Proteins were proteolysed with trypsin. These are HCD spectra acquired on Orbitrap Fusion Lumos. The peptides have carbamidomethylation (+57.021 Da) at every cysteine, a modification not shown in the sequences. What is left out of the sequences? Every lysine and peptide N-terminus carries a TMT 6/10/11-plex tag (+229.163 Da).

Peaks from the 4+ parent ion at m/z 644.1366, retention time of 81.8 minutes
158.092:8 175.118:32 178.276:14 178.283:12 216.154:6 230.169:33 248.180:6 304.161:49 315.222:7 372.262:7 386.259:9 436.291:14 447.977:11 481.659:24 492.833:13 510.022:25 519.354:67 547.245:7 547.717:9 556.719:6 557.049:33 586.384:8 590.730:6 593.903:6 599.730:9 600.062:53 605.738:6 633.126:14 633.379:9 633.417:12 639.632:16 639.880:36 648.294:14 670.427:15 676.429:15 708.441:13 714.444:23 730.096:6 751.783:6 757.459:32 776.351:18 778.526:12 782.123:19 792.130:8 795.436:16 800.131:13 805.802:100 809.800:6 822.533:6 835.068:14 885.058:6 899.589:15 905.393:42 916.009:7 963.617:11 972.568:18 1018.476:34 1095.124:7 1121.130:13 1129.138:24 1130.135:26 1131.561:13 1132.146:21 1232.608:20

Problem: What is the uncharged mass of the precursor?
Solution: 2572.517 Da, found by subtracting 1.00728 from the m/z and multiplying the difference by 4.

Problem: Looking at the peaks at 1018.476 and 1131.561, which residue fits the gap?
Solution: The residue mass of leucine or isoleucine (L/I) is 113.084, which matches the gap of 113.085.

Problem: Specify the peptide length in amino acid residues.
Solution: It has 16 residues.

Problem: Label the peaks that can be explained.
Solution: y1 +R (175.118) | y2 +E (304.161) | y4 +NE (547.245) | y5 +T (648.294) | y6 +Q (776.351) | y7 +E (905.393) | y8 +I (1018.476) | y9 +L (1131.561) | y10 +T (1232.608) | y11²⁺ +K (795.436) | y13²⁺ +QI (916.009) | y14³⁺ +K (730.096) | b2 +GV (386.259) | b3²⁺ +K (372.262) | b4²⁺ +Q (436.291) | b5²⁺ +I (492.833) | b6³⁺ +K (447.977) | b7³⁺ +T (481.659) | b8²⁺ +L (778.526) | b8³⁺ (519.354) | b9²⁺ +I (835.068) | b9³⁺ (557.049) | b10²⁺ +E (899.589) | b10³⁺ (600.062) | b11²⁺ +Q (963.617) | b12³⁺ +T (676.429) | b13³⁺ +N (714.444) | b14³⁺ +E (757.459) | y1-NH3 (158.092) | p-H2O⁴⁺ (639.632) | p-NH3⁴⁺ (639.880) | tag ion (230.169)

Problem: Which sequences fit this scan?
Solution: GVKQIKTLIEQTNEER
Reliability: confident
Not ruled out: none found